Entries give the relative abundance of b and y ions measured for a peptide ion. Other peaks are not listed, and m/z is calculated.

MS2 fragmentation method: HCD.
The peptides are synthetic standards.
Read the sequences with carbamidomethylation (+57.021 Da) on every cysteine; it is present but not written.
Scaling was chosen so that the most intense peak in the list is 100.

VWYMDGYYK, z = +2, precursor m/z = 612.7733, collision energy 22
147.113 2 y1
286.155 56 b2
310.176 2 y2
449.218 6 b3
470.199 1 y7++
530.261 3 y4
563.239 11 y8++
645.288 6 y5
776.328 18 y6
939.392 100 y7
1125.471 10 y8

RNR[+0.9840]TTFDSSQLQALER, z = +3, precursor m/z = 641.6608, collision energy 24
175.119 9 y1
304.162 22 y2
308.674 8 y5++
365.216 13 y6++
417.246 22 y3
429.246 5 y7++
446.717 18 b7++
488.283 53 y4
490.233 13 b8++
533.749 9 b9++
573.791 3 y10++
597.779 44 b10++
616.341 100 y5
647.325 4 y11++
654.321 31 b11++
718.350 14 b12++
729.425 73 y6
753.868 10 b13++
810.410 3 b14++
826.916 4 y14++
857.484 28 y7
874.932 3 b15++
892.427 12 b7
979.459 9 b8
1031.548 5 y9
1066.491 12 b9
1194.550 10 b10

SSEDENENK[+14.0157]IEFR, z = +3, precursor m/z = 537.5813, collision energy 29
175.071 25 b2
175.119 4 y1
322.187 19 y2
353.716 1 y5++
410.737 9 y6++
419.141 1 b4
451.230 8 y3
475.259 4 y7++
532.280 20 y8++
564.314 6 y4
596.801 30 y9++
654.315 87 y10++
706.425 1 y5
718.836 100 y11++
762.352 32 y12++
820.468 2 y6
949.510 1 y7

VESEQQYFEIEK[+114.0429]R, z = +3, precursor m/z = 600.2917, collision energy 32
175.119 15 y1
229.118 37 b2
316.150 4 b3
330.195 4 y4++
417.257 31 y2
445.193 5 b4
468.251 4 y6++
546.299 76 y3
573.251 9 b5
659.383 90 y4
701.310 27 b6
785.878 3 y11++
788.426 96 y5
864.373 14 b7
935.495 100 y6
1011.442 3 b8
1098.558 46 y7
1226.616 17 y8
1354.675 3 y9

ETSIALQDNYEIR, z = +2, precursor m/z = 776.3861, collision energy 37
175.119 34 y1
231.098 9 b2
288.203 40 y2
318.130 14 b3
417.246 9 y3
431.214 4 b4
580.309 8 y4
694.352 64 y5
809.379 39 y6
937.437 69 y7
1050.521 75 y8
1121.559 100 y9
1234.643 10 y10
1321.675 14 y11

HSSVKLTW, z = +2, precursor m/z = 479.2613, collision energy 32
205.097 100 y1
206.103 8 b4++
225.098 73 b2
306.145 91 y2
312.130 16 b3
326.692 12 b6++
377.216 38 b7++
411.199 35 b4
539.294 38 b5
547.324 15 y4
652.378 19 b6
733.424 10 y6
753.425 15 b7
820.456 22 y7

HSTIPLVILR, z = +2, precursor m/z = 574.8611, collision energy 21
175.119 9 y1
225.098 89 b2
326.146 12 b3
401.287 4 y3
439.230 62 b4
710.492 100 y6
823.576 16 y7
924.624 95 y8
974.603 5 b9
1011.656 66 y9

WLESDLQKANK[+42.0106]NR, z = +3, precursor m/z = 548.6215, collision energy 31
175.119 3 y1
386.725 5 y6++
459.267 4 y3
507.296 18 y8++
564.810 5 y9++
573.310 22 y4
608.326 46 y10++
644.347 37 y5
672.847 100 y11++
729.389 60 y12++
772.442 28 y6
900.501 16 y7
1128.612 4 y9

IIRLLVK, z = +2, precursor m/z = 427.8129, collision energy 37
147.113 61 y1
227.175 12 b2
246.181 11 y2
248.684 6 b4++
371.271 2 y6++
383.277 51 b3
472.349 3 y4
496.361 56 b4
609.445 100 b5
628.450 15 y5
708.513 21 b6
741.535 23 y6